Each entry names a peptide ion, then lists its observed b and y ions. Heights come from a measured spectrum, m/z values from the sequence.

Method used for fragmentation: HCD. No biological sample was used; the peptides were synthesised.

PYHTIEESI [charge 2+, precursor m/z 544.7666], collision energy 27
110.071/0.070 H immonium | 132.102/0.760 y1 | 219.134/1.000 y2 | 348.177/0.120 y3 | 371.182/0.210 b6^2+ | 398.182/0.120 b3 | 435.703/0.310 b7^2+ | 477.219/0.060 y4
479.219/0.470 b8^2+ | 499.230/0.220 b4 | 612.314/0.200 b5 | 741.357/0.360 b6 | 870.399/0.690 b7 | 957.431/0.650 b8

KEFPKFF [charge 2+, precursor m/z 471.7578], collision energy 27
166.086/0.725 y1 | 258.145/0.116 b2 | 313.155/0.826 y2 | 315.684/0.072 b5^2+ | 389.218/0.638 b6^2+ | 405.213/0.362 b3 | 441.250/0.217 y3 | 502.266/0.203 b4
538.302/1.000 y4 | 630.361/0.826 b5 | 685.371/0.957 y5 | 777.429/0.261 b6 | 814.413/0.478 y6

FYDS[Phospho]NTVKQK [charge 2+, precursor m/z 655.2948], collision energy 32
147.113/0.450 y1 | 275.171/0.570 y2 | 311.139/0.610 b2 | 403.266/1.000 y3 | 426.166/0.330 b3 | 500.229/0.090 y8^2+ | 502.335/0.340 y4 | 581.761/0.400 y9^2+
603.382/0.270 y5 | 717.425/0.290 y6 | 808.255/0.060 b6 | 999.451/0.330 y8 | 1162.514/0.140 y9 | 1163.477/0.090 b9

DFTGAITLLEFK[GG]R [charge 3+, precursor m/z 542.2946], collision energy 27
175.119/0.150 y1 | 263.103/0.390 b2 | 364.150/0.080 b3 | 403.730/0.120 y5^2+ | 417.257/0.150 y2 | 492.209/0.050 b5 | 510.795/0.100 y7^2+ | 564.325/0.570 y3
567.338/0.090 y8^2+ | 631.367/0.140 y10^2+ | 681.891/0.390 y11^2+ | 693.368/1.000 y4 | 706.341/0.060 b7 | 806.452/0.910 y5 | 919.536/0.290 y6 | 1020.584/0.550 y7

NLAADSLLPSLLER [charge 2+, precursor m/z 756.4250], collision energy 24
175.119/0.020 y1 | 228.134/0.440 b2 | 299.171/0.340 b3 | 304.162/0.030 y2 | 370.208/0.120 b4 | 417.246/0.030 y3 | 485.235/0.070 b5 | 572.267/0.060 b6
617.362/0.020 y5 | 642.862/0.020 y12^2+ | 685.352/0.110 b7 | 714.414/1.000 y6 | 798.436/0.140 b8 | 827.499/0.370 y7 | 940.583/0.120 y8 | 1027.615/0.130 y9
1142.642/0.210 y10 | 1213.679/0.230 y11 | 1284.716/0.180 y12

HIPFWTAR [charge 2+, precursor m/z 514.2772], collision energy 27
175.119/0.010 y1 | 251.150/0.410 b2 | 389.206/0.020 y6^2+ | 445.748/0.010 y7^2+ | 680.352/0.010 y5 | 777.404/1.000 y6 | 890.488/0.030 y7

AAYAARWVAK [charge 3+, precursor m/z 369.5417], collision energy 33
143.081/0.560 b2 | 147.113/0.860 y1 | 218.150/0.630 y2 | 306.145/0.100 b3 | 317.218/0.080 y3 | 365.722/0.100 y6^2+ | 401.240/0.470 y7^2+ | 482.772/0.340 y8^2+
503.298/0.090 y4 | 518.290/0.080 y9^2+ | 604.320/0.030 b6 | 659.399/0.100 y5 | 730.436/0.480 y6 | 801.473/1.000 y7 | 889.468/0.070 b8 | 964.536/0.050 y8

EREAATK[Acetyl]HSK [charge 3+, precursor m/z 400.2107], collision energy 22
147.113/0.270 y1 | 186.106/0.120 y3^2+ | 234.145/0.670 y2 | 243.619/0.210 b4^2+ | 271.158/0.120 y4^2+ | 279.138/0.060 b5^2+ | 321.682/0.780 y5^2+ | 329.661/0.080 b6^2+
357.201/0.720 y6^2+ | 371.204/0.840 y3 | 392.719/0.160 y7^2+ | 415.194/0.340 b3 | 483.244/0.490 b8^2+ | 486.231/0.850 b4 | 526.760/0.680 b9^2+ | 541.309/0.940 y4
557.268/0.990 b5 | 642.357/1.000 y5 | 658.315/0.210 b6 | 713.394/0.100 y6 | 828.421/0.350 b7

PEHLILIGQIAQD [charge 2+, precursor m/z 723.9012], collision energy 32
134.045/0.260 y1 | 262.103/0.520 y2 | 333.140/0.330 y3 | 364.162/0.200 b3 | 477.246/0.740 b4 | 501.293/0.310 b9^2+ | 590.330/0.990 b5 | 703.414/0.970 b6
816.498/0.600 b7 | 873.519/0.390 b8 | 1001.578/1.000 b9 | 1114.662/0.440 b10 | 1185.699/0.290 b11

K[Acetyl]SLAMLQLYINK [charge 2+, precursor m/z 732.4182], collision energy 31
147.113/0.150 y1 | 258.145/0.910 b2 | 261.156/0.730 y2 | 343.699/0.020 b6^2+ | 371.229/1.000 b3 | 374.240/0.450 y3 | 407.728/0.020 b7^2+ | 442.266/0.320 b4
464.270/0.010 b8^2+ | 537.303/0.710 y4 | 573.307/0.130 b5 | 650.387/0.470 y5 | 686.391/0.080 b6 | 778.446/0.390 y6 | 814.449/0.110 b7 | 891.530/0.700 y7
927.533/0.080 b8 | 1022.570/0.840 y8 | 1090.597/0.030 b9 | 1093.607/1.000 y9 | 1206.692/0.680 y10 | 1293.724/0.430 y11

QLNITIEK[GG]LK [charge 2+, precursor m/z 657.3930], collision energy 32
147.113/0.210 y1 | 242.150/0.220 b2 | 260.197/0.330 y2 | 356.193/0.110 b3 | 502.335/0.170 y3 | 631.377/0.340 y4 | 744.461/0.390 y5 | 845.509/1.000 y6
958.593/0.270 y7 | 1072.636/0.550 y8 | 1185.720/0.040 y9

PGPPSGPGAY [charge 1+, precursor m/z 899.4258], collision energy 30
155.081/0.080 b2 | 252.134/0.050 b3 | 349.187/0.030 b4 | 407.193/0.070 y4 | 436.219/0.050 b5 | 464.214/0.060 y5 | 493.241/0.140 b6 | 648.299/0.150 y7
718.352/0.130 b9 | 745.352/1.000 y8 | 802.373/0.150 y9